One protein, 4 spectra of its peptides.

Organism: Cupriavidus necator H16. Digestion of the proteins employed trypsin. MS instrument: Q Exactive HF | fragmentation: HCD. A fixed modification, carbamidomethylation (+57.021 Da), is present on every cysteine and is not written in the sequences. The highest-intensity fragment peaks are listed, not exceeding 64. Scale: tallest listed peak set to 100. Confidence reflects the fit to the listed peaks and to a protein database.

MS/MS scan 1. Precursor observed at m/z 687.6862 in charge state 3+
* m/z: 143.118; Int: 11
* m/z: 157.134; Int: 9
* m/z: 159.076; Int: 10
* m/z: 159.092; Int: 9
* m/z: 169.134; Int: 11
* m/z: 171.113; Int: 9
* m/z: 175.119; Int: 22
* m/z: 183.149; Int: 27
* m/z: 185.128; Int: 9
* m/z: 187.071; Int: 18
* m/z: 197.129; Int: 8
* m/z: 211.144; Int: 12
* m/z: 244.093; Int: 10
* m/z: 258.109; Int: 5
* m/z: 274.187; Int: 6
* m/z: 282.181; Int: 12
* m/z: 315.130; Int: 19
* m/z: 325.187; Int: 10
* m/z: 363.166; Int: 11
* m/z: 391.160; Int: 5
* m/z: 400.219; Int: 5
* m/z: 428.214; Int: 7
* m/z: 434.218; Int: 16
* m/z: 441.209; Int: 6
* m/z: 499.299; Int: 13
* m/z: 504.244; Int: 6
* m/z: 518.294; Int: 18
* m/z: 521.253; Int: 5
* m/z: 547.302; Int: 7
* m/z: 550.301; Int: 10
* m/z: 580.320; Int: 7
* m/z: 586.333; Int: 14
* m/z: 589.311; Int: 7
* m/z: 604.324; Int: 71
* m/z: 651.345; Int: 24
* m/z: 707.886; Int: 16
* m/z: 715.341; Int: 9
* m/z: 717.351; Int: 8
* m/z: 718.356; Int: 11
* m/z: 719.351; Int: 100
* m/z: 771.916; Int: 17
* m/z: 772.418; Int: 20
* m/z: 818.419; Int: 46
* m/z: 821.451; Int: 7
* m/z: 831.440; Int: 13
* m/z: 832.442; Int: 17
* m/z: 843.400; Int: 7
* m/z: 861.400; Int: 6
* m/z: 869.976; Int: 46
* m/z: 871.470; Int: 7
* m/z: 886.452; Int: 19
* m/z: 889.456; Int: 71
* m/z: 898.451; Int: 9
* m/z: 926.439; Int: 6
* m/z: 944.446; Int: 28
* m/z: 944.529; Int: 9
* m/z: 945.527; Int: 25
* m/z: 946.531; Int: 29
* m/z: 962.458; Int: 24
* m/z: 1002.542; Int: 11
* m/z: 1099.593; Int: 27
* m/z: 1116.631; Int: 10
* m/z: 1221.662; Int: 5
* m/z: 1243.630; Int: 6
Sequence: GEGFLGATGATPIAVDGLCVR, firm
Fragment ions: 719.35 is y6; 889.46 is y8; 604.32 is y5; 818.42 is y7; 944.45 is b11-H2O; 1099.59 is y10; 183.15 is internal PI-CO; 962.46 is b11; 175.12 is y1; 187.07 is b2; 434.22 is y3; 282.18 is internal PIA; 211.14 is internal PI; 1002.54 is y9; 143.12 is internal LG-CO; 363.17 is a4; 159.08 is a2; 550.30 is y10++; 244.09 is b3; 171.11 is internal LG; 715.34 is b8-H2O; 157.13 is internal IA-CO; 185.13 is internal IA; 547.30 is y4; 843.40 is b10-H2O; 1243.63 is b14; 504.24 is b5; 274.19 is y2; 391.16 is b4

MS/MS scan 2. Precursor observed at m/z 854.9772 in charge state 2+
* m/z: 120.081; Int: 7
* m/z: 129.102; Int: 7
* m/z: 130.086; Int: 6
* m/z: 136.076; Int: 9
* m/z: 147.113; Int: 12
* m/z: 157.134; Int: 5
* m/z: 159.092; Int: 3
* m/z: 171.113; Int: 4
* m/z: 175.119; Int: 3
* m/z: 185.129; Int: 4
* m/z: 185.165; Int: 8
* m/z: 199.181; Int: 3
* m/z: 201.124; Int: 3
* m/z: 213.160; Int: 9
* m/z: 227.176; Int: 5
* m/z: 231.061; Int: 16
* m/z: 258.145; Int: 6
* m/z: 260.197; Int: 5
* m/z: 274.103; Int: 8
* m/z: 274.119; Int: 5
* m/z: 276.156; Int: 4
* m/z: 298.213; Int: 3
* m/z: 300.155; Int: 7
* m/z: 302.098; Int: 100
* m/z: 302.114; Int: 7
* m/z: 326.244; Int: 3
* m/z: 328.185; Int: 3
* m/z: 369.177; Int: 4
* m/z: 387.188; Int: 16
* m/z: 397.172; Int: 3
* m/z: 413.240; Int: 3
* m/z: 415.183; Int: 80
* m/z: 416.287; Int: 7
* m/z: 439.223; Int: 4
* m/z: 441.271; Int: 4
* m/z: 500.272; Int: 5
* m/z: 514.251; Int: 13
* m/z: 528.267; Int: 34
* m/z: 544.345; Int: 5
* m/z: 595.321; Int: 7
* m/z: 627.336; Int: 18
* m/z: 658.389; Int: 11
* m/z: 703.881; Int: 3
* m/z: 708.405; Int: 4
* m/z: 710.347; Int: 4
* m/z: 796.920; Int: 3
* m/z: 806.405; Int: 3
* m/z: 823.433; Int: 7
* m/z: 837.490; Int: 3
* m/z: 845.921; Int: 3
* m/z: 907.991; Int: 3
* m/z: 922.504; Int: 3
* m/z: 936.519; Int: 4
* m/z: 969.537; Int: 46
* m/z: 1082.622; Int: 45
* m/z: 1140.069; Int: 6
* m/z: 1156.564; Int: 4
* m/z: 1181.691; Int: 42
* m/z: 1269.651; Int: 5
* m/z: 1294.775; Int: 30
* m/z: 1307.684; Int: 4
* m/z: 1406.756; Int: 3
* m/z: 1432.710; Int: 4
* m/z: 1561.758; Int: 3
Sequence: DDAIIVLDPVNQGVIK, firm
Fragment ions: 302.10 is b3; 415.18 is b4; 969.54 is y9; 1082.62 is y10; 1181.69 is y11; 528.27 is b5; 1294.78 is y12; 627.34 is b6; 387.19 is a4; 231.06 is b2; 147.11 is y1; 658.39 is y6; 213.16 is internal IV; 274.10 is a3; 185.17 is internal IV-CO; 595.32 is internal PVNQGV; 416.29 is y4; 300.16 is internal DAI; 129.10 is y1-H2O; 130.09 is y1-NH3; 260.20 is y2; 157.13 is internal AI-CO; 227.18 is internal II; 500.27 is a5; 544.35 is y5; 441.27 is internal IVLD; 185.13 is internal AI; 298.21 is internal AII; 326.24 is internal IIV; 397.17 is b4-H2O; 413.24 is internal DAII; 328.19 is internal VLD; 199.18 is internal II-CO; 837.49 is y8-NH3
Probably co-isolated: DWVEELRVELYEK, 2+, precursor 854.43. Ions: 276.16 is y2; 302.11 is b2; 936.52 is y7; 1156.56 is b9; 1269.65 is b10; 1307.68 is y10; 1406.76 is y11; 1432.71 is b11; 1561.76 is b12

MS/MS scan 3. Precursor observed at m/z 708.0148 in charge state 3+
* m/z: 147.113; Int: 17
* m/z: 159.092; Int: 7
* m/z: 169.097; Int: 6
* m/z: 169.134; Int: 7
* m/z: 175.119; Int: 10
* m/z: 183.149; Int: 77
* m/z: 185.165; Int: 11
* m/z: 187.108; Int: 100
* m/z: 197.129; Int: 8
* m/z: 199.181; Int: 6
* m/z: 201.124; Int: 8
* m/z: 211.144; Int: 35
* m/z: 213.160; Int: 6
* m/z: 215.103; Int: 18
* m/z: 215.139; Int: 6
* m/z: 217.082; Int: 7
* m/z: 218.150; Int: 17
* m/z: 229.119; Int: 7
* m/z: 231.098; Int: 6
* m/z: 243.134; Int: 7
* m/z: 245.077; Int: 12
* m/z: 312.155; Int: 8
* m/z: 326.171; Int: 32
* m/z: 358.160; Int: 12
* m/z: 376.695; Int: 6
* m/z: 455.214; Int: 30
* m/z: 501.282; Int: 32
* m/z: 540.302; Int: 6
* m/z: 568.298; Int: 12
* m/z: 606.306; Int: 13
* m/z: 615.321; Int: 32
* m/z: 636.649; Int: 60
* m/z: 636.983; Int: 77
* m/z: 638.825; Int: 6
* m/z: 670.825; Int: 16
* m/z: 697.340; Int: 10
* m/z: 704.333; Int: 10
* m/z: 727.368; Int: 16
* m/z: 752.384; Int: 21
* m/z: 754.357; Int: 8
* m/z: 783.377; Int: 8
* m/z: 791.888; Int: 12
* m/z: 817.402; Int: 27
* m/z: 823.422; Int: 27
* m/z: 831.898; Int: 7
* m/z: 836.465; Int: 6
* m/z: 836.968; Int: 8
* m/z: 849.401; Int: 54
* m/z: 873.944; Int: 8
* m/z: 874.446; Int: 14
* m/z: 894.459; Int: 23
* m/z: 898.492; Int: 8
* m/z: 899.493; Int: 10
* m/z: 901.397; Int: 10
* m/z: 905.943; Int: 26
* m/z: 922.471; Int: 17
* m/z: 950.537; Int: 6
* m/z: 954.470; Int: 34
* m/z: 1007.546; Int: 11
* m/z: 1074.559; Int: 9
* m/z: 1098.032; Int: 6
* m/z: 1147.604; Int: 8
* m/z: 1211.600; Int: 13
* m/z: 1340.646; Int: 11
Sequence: DVPLDEIEGM[Oxidation]LAAHNPWAK, firm
Fragment ions: 187.11 is a2; 183.15 is internal PL-CO; 636.98 is y17+++ 13C; 636.65 is y17+++; 849.40 is y15++; 211.14 is internal PL; 954.47 is y17++; 615.32 is y5; 326.17 is internal PLD; 501.28 is y4; 455.21 is internal PLDE; 823.42 is y7; 817.40 is y15-CH4SO++; 905.94 is y16++; 894.46 is y8; 752.38 is y6; 215.10 is b2; 922.47 is y17-CH4SO++; 147.11 is y1; 218.15 is y2; 727.37 is y13++; 670.83 is y12++; 874.45 is y16-CH4SO++ 13C; 1211.60 is y11; 606.31 is y11++; 568.30 is internal PLDEI; 358.16 is internal LDE; 245.08 is internal DE; 791.89 is y14++; 1340.65 is y12; 1007.55 is y9; 697.34 is internal PLDEIE; 873.94 is y16-CH4SO++; 1147.60 is y11-CH4SO; 783.38 is y14-NH3++; 201.12 is y2-NH3; 197.13 is internal VP; 754.36 is b14++; 312.16 is b3; 229.12 is internal LD; 159.09 is immonium W; 243.13 is internal EI; 217.08 is internal DE-CO; 169.13 is internal VP-CO; 215.14 is internal EI-CO; 376.70 is y6++; 638.83 is y12-CH4SO++

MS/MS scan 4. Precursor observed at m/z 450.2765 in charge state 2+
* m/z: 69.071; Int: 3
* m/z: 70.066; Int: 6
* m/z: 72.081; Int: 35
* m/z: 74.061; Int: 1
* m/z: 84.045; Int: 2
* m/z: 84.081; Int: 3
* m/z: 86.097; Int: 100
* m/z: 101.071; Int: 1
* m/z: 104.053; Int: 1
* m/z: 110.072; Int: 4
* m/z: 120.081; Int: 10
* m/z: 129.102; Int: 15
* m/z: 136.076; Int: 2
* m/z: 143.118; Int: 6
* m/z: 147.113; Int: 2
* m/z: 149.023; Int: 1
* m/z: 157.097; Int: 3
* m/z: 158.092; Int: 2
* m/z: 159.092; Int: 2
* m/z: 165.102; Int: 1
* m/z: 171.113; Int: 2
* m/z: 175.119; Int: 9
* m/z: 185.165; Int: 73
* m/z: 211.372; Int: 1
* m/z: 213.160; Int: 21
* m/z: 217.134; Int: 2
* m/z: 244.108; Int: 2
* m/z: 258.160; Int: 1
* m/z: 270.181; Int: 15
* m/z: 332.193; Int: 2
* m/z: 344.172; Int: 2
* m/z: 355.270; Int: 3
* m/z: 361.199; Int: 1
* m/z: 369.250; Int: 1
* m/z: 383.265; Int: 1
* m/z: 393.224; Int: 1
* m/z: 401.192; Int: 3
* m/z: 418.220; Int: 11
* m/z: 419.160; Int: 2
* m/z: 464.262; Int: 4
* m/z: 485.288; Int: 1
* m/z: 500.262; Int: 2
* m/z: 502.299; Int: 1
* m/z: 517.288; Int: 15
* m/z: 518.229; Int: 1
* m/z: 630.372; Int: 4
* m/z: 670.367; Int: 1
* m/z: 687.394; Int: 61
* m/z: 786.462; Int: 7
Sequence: IVGLVGWR, firm
Fragment ions: 86.10 is immonium L/I; 185.17 is a2; 687.39 is y6; 72.08 is immonium V; 213.16 is b2; 129.10 is internal VG-CO; 517.29 is y4; 270.18 is b3; 418.22 is y3; 175.12 is y1; 786.46 is y7; 143.12 is internal GL-CO; 630.37 is y5; 401.19 is y3-NH3; 355.27 is a4; 157.10 is internal VG; 159.09 is immonium W; 500.26 is y4-NH3; 158.09 is y1-NH3; 344.17 is y2-NH3; 244.11 is internal GW; 171.11 is internal GL; 383.27 is b4; 369.25 is internal VGLV; 670.37 is y6-NH3; 361.20 is y2

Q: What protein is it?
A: Aspartate-semialdehyde dehydrogenase (asd, Q0K8H1).

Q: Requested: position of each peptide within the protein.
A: IVGLVGWR (2-9), DDAIIVLDPVNQGVIK (104-119), GEGFLGATGATPIAVDGLCVR (256-276), DVPLDEIEGMLAAHNPWAK (294-312).

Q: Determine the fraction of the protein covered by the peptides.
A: Covered: 64 of 378 residues = 17%.